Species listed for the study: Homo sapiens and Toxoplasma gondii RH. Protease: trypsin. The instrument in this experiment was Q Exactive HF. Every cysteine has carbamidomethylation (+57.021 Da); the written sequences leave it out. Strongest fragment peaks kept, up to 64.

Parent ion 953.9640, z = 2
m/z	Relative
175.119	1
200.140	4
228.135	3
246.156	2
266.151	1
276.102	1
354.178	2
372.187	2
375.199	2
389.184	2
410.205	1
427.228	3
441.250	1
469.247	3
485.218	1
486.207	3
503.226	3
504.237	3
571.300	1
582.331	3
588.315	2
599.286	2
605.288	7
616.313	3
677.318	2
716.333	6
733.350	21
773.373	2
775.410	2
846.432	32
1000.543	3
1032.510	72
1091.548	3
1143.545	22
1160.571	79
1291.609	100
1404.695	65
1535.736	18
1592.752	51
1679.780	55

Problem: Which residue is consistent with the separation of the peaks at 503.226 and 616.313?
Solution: Measured gap 113.087 versus residue mass 113.084: a match to leucine or isoleucine (L/I).

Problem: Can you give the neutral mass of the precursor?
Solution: 1905.913 Da, where the mass equals 2 times (m/z − 1.00728).

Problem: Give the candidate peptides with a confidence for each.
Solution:
1. NLSGMLMQWIQTEEAR	very strong, 99%

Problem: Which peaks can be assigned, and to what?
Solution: y10 1291.609; y9 1160.571; y8 1032.510; y11 1404.695; y14 1679.780; y13 1592.752; y7 846.432; y9-17 1143.545; y6 733.350; y12 1535.736; y5 605.288; a2 200.140; y4 504.237; b2 228.135; b5-17 486.207; b6 616.313; b5 503.226; b6-17 599.286; int LSGM 389.184; y3 375.199; y2 246.156; a6 588.315; b4 372.187; b4-18 354.178; y1 175.119; int SGM 276.102; b5-18 485.218

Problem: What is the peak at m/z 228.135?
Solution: Identity of m/z 228.135: b2 - the first 2 residues (NL), charge 1+.

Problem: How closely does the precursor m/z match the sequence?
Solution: Calculated m/z: 953.9611; error: +3.0 ppm.

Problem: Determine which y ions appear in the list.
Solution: y1, y2, y3, y4, y5, y6, y7, y8, y9, y10, y11, y12, y13 and y14.

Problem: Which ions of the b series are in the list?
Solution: b2, b4, b5 and b6.